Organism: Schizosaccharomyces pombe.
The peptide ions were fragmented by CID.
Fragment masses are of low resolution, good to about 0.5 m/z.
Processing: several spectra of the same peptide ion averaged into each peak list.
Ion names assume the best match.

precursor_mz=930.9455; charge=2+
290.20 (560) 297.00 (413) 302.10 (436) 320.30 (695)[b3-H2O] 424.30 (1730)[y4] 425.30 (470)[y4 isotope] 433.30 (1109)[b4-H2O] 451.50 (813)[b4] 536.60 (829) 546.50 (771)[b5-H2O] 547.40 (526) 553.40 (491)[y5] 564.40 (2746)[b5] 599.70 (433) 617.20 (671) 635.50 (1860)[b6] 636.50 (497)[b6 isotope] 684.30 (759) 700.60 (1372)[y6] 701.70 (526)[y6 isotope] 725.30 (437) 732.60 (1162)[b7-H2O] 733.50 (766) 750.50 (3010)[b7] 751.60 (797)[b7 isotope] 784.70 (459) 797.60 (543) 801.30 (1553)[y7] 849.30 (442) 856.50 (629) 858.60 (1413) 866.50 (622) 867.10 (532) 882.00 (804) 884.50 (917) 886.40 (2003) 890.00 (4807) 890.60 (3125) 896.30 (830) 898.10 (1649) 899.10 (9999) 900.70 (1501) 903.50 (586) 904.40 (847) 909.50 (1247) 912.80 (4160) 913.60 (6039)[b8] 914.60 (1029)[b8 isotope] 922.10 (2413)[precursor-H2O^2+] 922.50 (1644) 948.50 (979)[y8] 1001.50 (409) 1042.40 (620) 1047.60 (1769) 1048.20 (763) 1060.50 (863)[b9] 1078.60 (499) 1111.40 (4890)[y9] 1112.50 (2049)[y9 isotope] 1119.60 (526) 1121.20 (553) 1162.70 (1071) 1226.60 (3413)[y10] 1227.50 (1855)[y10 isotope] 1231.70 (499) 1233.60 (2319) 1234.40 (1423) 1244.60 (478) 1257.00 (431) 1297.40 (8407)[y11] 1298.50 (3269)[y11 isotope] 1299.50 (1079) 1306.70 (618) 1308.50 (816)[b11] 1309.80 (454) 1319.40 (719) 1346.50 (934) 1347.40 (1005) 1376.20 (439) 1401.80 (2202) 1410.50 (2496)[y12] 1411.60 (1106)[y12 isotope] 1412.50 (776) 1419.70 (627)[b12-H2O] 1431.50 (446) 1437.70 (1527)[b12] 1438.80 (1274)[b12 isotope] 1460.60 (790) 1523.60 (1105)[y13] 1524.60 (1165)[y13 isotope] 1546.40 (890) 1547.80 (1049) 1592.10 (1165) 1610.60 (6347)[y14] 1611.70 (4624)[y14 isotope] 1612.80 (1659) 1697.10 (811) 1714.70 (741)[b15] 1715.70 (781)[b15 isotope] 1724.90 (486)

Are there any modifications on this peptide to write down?
Reportable modification: yes; oxidation on M9.

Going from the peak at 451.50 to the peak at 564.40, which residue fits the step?
The spacing comes out at 112.90. That corresponds to leucine or isoleucine (L/I), residue mass 113.08.

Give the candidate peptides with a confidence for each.
HLSLIADYM[Oxidation]TFEGGYK
Confidence in the match: near certain, 99%